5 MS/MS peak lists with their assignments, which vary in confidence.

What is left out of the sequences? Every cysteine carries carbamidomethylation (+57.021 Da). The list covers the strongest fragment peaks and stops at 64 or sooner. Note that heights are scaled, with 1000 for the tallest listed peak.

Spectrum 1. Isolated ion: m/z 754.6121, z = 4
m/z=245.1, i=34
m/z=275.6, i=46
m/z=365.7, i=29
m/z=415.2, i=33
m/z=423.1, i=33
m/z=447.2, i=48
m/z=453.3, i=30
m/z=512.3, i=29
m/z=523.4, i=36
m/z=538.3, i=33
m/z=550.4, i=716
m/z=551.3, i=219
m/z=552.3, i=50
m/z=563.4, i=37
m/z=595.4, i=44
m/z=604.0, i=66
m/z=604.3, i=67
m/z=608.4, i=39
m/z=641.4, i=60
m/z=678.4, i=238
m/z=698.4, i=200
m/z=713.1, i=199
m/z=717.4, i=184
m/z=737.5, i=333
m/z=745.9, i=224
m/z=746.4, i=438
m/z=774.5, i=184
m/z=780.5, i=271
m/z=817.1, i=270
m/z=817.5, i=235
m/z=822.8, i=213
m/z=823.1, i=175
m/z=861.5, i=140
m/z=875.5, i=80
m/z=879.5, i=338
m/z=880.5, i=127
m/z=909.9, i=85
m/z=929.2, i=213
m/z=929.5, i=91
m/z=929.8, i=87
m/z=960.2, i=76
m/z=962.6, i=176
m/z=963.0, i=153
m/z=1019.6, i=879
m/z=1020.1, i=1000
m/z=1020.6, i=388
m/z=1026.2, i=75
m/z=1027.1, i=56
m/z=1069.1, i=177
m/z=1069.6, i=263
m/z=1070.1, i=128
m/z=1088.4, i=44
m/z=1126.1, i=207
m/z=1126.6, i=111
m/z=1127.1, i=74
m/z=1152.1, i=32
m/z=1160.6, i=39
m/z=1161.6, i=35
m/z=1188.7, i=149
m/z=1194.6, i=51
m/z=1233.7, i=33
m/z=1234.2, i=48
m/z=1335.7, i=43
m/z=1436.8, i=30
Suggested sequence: [Carbamyl]-AVYEALRGGLDFTKDDENVNSQPFMR - 25%; other - 75%
Measured neutral mass: 3014.419 Da
Peak labels: 275.6 is y4^2, 453.3 is y3, 550.4 is y4, 551.3 is y4 M+1, 678.4 is y5, 713.1 is b19^3, 780.5 is b21^3, 822.8 is b22^3, 861.5 is y7-18, 875.5 is a8, 879.5 is y7, 880.5 is y7 M+1, 962.6 is b17^2, 1019.6 is b18^2, 1069.1 is b19^2, 1126.1 is b20^2, 1188.7 is b11, 1233.7 is b22^2, 1335.7 is b12, 1436.8 is b13

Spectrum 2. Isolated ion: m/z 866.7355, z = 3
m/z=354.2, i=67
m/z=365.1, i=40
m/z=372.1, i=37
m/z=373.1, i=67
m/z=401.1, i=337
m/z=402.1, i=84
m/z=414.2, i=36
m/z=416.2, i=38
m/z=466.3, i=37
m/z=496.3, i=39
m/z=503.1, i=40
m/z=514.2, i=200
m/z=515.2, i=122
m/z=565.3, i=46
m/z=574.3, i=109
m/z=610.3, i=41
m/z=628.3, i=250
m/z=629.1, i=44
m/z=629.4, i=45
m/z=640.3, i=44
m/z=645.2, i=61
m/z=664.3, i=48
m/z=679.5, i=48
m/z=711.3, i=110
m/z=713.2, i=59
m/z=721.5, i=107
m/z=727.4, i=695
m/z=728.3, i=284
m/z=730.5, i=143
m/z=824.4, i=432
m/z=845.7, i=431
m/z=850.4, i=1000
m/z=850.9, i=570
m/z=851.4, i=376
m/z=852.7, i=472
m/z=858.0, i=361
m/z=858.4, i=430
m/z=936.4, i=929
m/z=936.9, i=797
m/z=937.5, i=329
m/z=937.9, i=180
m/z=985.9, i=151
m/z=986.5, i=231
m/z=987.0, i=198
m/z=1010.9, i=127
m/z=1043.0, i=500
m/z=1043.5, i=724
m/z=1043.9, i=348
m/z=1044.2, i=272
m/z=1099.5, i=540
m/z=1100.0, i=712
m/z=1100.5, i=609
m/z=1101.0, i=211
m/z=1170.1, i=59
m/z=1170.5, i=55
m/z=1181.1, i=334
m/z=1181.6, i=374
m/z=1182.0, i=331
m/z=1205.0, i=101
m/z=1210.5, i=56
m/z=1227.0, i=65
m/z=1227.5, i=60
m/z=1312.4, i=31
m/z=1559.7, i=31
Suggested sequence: [Carbamyl]-GHYLNVTAPSPEEM[Oxidation]YERAEFAK - 90%
Modifications: carbamylation on the N-terminus and oxidation on M14; Molecular formula: C114H168N30O38S; Backbone bonds with an ion: 12 of 21; Measured neutral mass: 2597.185 Da
Peak labels: 365.1 is y3, 373.1 is a3, 401.1 is b3, 402.1 is b3 M+1, 496.3 is b4-18, 514.2 is b4, 565.3 is y5, 610.3 is b5-18, 628.3 is b5, 629.1 is b5 M+1, 645.2 is y10^2, 721.5 is y6, 727.4 is b6, 728.3 is b6 M+1, 850.4 is y7, 850.9 is y14^2, 936.4 is y16^2, 985.9 is y17^2, 1043.0 is y18^2, 1100.0 is y19^2, 1181.1 is y20^2, 1227.0 is b21^2

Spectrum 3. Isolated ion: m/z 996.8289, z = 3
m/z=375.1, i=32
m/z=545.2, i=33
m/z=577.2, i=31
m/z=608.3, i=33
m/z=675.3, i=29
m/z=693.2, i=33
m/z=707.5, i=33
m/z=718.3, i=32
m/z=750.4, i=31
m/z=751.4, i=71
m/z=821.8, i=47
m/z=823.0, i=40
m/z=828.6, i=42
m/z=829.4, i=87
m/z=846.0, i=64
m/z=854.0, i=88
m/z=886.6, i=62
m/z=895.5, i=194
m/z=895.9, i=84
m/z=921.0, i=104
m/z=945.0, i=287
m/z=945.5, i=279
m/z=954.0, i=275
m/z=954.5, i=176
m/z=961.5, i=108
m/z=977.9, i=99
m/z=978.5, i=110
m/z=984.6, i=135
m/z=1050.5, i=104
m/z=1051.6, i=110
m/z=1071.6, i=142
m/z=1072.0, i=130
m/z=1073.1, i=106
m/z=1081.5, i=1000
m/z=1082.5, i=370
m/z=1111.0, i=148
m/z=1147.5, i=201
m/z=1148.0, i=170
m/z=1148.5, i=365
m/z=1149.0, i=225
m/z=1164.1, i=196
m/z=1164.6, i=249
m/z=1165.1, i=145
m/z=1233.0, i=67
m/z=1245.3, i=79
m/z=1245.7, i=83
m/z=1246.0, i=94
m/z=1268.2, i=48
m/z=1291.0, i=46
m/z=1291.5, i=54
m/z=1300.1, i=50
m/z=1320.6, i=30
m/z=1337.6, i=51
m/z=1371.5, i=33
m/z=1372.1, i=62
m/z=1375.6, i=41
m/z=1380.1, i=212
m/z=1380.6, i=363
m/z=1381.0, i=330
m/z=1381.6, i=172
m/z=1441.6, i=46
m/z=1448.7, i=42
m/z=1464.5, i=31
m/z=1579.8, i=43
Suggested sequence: KTAEDYLGETVTEAVVTVPAYFNDAQR at M+1 - 45%; M[Oxidation]TTTLENKAFTQARITGFDYLPPNDK - 10%; other - 45%
More than one sequence is compatible with the scan.
Measured neutral mass: 2987.465 Da (M+1 peak)
Peak labels, taking the likeliest candidate: 545.2 is b5, 750.4 is y6, 854.0 is b16^2, 895.5 is y7-18 or b17-18^2, 945.0 is b18-18^2, 954.0 is b18^2, 984.6 is y8, 1081.5 is y9, 1082.5 is y9 M+1, 1111.0 is b21-18^2 or b21-17^2, 1380.1 is y25^2, 1380.6 is y12

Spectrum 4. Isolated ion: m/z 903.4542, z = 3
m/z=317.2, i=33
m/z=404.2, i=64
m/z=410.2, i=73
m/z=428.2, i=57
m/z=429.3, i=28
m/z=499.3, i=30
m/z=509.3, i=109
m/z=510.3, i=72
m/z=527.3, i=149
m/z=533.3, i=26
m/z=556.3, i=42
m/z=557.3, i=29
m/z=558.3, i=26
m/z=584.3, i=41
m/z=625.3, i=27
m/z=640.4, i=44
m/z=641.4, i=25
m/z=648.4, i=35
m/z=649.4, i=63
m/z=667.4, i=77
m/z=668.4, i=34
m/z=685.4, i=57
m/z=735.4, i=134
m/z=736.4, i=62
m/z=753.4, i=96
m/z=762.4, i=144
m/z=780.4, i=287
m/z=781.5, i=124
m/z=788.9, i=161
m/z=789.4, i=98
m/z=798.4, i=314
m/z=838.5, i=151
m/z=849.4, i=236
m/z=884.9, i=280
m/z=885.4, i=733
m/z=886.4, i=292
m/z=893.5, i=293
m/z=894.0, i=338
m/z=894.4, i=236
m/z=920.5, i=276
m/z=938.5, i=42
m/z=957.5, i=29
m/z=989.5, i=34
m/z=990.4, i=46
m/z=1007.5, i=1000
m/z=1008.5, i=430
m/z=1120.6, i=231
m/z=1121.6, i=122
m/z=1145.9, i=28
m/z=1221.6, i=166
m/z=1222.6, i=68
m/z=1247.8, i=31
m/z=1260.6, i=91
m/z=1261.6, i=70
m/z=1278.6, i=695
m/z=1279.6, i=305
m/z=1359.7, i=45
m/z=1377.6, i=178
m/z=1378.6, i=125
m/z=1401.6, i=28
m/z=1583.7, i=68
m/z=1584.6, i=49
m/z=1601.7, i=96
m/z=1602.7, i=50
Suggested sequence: EVAQVGTISANSDESIGKIIAEAM[Oxidation]EK at M+2 - 80%; EVAQVGTISAN[Deamidated]SDESIGKIIAEAM[Oxidation]EK at M+1 - 10%
Deamidation and a 13C precursor both add about 1 Da.
Measured neutral mass: 2707.341 Da (M+2 peak)
Peak labels, taking the likeliest candidate: 404.2 is y7^2, 410.2 is b4-18, 428.2 is b4, 499.3 is a5, 509.3 is b5-18, 527.3 is b5, 556.3 is a6, 584.3 is b6, 667.4 is b7-18, 685.4 is b7, 780.4 is b8-18, 781.5 is b8-18 M+1, 789.4 is y7-18, 798.4 is b8, 884.9 is b18-18^2, 885.4 is b9, 886.4 is b9 M+1, 894.0 is b18^2, 920.5 is y8, 938.5 is b10-18, 1007.5 is b20^2, 1401.6 is b14, 1583.7 is b16-18, 1584.6 is b16-18 M+1, 1601.7 is b16, 1602.7 is b16 M+1

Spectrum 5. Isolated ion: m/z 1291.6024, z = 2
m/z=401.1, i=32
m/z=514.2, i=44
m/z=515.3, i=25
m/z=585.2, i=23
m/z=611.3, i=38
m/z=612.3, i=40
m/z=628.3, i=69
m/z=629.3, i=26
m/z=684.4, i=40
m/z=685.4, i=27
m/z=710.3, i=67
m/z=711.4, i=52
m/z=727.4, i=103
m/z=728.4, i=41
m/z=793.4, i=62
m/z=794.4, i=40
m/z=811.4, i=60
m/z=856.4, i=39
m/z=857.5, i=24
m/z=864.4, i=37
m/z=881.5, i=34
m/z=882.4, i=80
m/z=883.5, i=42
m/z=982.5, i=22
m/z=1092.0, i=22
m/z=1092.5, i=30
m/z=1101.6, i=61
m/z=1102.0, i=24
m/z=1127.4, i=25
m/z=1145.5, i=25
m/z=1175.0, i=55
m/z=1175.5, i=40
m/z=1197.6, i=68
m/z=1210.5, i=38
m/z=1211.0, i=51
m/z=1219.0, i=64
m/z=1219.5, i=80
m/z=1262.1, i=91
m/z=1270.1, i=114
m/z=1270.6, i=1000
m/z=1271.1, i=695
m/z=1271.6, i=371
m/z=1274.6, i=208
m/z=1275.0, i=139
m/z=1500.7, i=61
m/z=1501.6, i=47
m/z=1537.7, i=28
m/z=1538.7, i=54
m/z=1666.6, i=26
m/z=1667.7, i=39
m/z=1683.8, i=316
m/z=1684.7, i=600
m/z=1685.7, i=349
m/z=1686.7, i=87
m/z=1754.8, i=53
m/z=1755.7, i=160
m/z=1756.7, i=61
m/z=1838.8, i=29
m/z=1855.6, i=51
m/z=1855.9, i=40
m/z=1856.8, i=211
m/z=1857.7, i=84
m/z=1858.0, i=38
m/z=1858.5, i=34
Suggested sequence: [Carbamyl]-GHYLNVTAPSPEEMYERAEFAK - 30%; other - 70%
Measured neutral mass: 2581.190 Da
Peak labels: 401.1 is b3, 514.2 is b4, 611.3 is b5-17, 628.3 is b5, 629.3 is b5 M+1, 710.3 is b6-17, 727.4 is b6, 728.4 is b6 M+1, 811.4 is b7-17, 881.5 is b8-18, 882.4 is b8-17, 883.5 is b8-17 M+1, 1127.4 is y9-17, 1666.6 is y14-17, 1683.8 is y14, 1754.8 is y15, 1838.8 is y16-17, 1855.9 is y16

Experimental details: The sample material stems from Acidithiobacillus caldus. Proteins were cut into peptides with trypsin. Note that the instrument was LTQ Orbitrap Elite. MS2 resolution: low (0.5 m/z tolerance).